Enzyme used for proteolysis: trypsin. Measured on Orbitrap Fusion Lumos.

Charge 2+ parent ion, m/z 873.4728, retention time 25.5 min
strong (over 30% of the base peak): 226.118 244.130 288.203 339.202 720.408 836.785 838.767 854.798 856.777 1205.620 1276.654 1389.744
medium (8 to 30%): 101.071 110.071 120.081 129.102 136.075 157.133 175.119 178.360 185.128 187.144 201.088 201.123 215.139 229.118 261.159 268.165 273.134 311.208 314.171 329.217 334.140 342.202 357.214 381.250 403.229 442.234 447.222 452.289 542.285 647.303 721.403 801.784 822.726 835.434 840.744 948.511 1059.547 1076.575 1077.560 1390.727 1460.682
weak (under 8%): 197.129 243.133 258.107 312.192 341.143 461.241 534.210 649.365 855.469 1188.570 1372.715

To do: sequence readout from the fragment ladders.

Precursor: m/z 873.4728; charge: 2+; neutral mass: 1744.931 Da.

y ions: C-terminus first, starting mass water plus a proton (19.018):
y1 175.119: +156.101 = R
y2 288.203: +113.084 = L/I
y3 403.229: +115.026 = D
y5 649.365: +246.136 = perhaps F + V (order unknown)
y6 720.408: +71.043 = A
y7 835.434: +115.026 = D
y8 948.511: +113.077 = L/I
y9 1076.575: +128.064 = Q
y10 1205.620: +129.045 = E
y11 1276.654: +71.034 = A
y12 1389.744: +113.090 = L/I
Delta (MH+ - last y): 356.19 = a gap (residues unknown)

b series (read from the N-terminus; start 1.007, a proton):
b 244.130: +243.123 = perhaps D + K, or R + S (order unknown)
b 357.214: +113.084 = L/I

What the steps support is [243.123]LLAEQLDA[246.136]DLR; they leave the rest open. L stands for leucine or isoleucine, which have the same mass.

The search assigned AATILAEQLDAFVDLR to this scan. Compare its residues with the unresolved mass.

Gap 243.123 -> AAT (243.122)
Gap 246.136 -> FV (246.137)
Whole peptide: calculated 1744.936 Da, measured 1744.931.

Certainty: 0.99
Peak labels: y2 at 288.203 | y11 at 1276.654 | y12 at 1389.744 | y10 at 1205.620 | y6 at 720.408 | b3 at 244.130 | b4-H2O at 339.202 | b3-H2O at 226.118 | y9 at 1076.575 | y7 at 835.434 | Imm-F at 120.081 | y8 at 948.511 | y1 at 175.119 | b4 at 357.214 | int(LAE) at 314.171 | int(TI-CO) at 187.144 | int(LA) at 185.128 | int(TI) at 215.139 | int(LDAF) at 447.222 | y3 at 403.229 | int(LD) at 229.118 | y9-NH3 at 1059.547 | int(LD-CO) at 201.123 | int(LA-CO) at 157.133 | int(LAEQ) at 442.234 | int(DAF) at 334.140 | b5-H2O at 452.289 | a4 at 329.217 | Imm-Q at 101.071 | int(AE) at 201.088 | int(EQ) at 258.107 | int(TI-H2O) at 197.129 | y5 at 649.365 | y12-NH3 at 1372.715